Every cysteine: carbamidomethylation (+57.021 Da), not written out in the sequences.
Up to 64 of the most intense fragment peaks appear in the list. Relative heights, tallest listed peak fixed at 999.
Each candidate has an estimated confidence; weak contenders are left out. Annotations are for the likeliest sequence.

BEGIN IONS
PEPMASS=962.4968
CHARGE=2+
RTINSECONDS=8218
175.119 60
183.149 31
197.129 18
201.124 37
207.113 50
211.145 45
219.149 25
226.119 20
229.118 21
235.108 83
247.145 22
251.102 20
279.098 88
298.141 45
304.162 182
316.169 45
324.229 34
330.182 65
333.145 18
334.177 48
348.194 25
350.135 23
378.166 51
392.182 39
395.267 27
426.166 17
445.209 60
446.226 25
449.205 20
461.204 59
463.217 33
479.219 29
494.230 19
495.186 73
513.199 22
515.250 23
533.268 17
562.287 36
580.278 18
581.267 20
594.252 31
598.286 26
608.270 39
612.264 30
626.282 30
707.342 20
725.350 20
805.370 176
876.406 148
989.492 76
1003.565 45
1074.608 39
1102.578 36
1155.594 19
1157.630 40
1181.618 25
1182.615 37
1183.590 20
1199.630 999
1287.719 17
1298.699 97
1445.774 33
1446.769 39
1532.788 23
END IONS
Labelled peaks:
y1	175.119
y2	304.162
y7	805.370
y8	876.406
y9	989.492
y10	1102.578
y11	1199.630
y12	1298.699
y13	1445.774
y14	1532.788
b2	279.098
b3	392.182
b4	479.219
b5	626.282
b6	725.350
y11-H2O	1181.618
b4-H2O	461.204
b5-H2O	608.270
b6-H2O	707.342
a2	251.102
a5	598.286
internal PL-CO	183.149
internal VP	197.129
internal LS	201.124
internal SF-CO	207.113
internal PL	211.145
internal FV-CO	219.149
internal DL	229.118
internal SF	235.108
internal FV	247.145
internal SFV-H2O	316.169
internal PLL	324.229
internal LSF-H2O	330.182
internal SFV	334.177
internal LSF	348.194
internal PLLA	395.267
internal DLSF	463.217
y13 13C	1446.769
Best match: YDLSFVPLLAPTSTDER
Reliability: 99%
Modified residues: none
Calculated monoisotopic mass: 1922.9626 Da
Precursor mass error: +8.6 ppm
Intensity explained: 78%
Bonds covered: 11 of 16
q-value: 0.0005
Neutral mass: 1922.979 Da
Residues whose order the peaks leave open: Y1-D2, P11-D15

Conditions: The sample was digested using trypsin. Spectra were acquired on Q Exactive.